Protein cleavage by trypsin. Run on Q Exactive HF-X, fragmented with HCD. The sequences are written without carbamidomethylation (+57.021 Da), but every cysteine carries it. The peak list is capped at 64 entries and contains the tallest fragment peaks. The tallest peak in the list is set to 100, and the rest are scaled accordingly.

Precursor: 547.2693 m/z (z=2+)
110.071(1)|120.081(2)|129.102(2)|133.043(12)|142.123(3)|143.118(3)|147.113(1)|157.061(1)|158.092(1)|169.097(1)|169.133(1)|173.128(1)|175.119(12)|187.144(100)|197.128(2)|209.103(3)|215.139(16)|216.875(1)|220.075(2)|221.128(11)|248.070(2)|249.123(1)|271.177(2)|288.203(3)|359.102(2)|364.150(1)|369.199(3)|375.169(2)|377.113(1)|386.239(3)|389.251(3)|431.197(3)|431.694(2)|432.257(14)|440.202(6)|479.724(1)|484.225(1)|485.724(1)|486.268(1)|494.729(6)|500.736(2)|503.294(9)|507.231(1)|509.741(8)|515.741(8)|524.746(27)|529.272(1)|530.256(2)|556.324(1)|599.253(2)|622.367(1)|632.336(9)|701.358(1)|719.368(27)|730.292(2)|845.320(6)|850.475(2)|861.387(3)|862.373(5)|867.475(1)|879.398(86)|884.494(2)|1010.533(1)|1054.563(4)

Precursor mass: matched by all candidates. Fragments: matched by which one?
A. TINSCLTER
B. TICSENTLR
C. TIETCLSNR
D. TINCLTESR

Answer: B (TICSENTLR).

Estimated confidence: 0.99
Assignments: 133.043 is imm(C(cam)); 158.092 is y(1)-NH3; 175.119 is y(1); 187.144 is a(2); 197.128 is b(2)-H2O; 215.139 is b(2); 220.075 is int(CS-CO); 248.070 is int(CS); 271.177 is y(2)-NH3; 288.203 is y(2); 359.102 is int(CSE-H2O); 375.169 is b(3); 377.113 is int(CSE); 389.251 is y(3); 431.197 is y(7)-H2O++; 431.694 is y(7)-NH3++; 440.202 is y(7)++; 486.268 is y(4)-NH3; 503.294 is y(4); 632.336 is y(5); 701.358 is y(6)-H2O; 719.368 is y(6); 861.387 is y(7)-H2O; 862.373 is y(7)-NH3; 879.398 is y(7)
Likely co-fragmented peptide: TFDMDDGHR (2+, m/z 547.22): 249.123 is b(2); 364.150 is b(3); 369.199 is y(3); 484.225 is y(4); 599.253 is y(5); 730.292 is y(6); 845.320 is y(7)